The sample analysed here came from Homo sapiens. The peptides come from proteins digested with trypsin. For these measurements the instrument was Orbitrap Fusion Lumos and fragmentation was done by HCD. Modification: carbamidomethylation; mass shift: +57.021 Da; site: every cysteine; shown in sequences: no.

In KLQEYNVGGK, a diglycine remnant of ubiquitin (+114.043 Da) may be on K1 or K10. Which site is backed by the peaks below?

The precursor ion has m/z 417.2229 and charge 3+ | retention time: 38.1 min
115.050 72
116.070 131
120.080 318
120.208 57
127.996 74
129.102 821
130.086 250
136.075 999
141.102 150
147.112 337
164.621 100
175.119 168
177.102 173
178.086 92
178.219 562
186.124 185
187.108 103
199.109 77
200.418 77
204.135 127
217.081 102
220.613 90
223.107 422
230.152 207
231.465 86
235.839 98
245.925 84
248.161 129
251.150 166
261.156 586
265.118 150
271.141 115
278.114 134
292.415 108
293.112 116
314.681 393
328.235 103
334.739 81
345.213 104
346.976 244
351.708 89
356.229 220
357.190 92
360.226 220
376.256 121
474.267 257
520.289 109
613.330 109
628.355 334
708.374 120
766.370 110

K(gg)LQEYNVGGK, modified at K1. There is a fit between y1 at 147.112, b2 at 356.229 and y4 at 360.226 and K1, and none between y1 at 147.112, b2 at 356.229 and y4 at 360.226 and K10.

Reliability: 99%
Assigned peaks: 136.075 Imm-Y | 129.102 y1-H2O | 261.156 y3 | 147.112 y1 | 474.267 y5 | 130.086 y1-NH3 | 356.229 b2 | 360.226 y4 | 186.124 y2-H2O | 204.135 y2 | 271.141 internal NVG | 766.370 y7 | 613.330 b4 | 187.108 y2-NH3 | 328.235 a2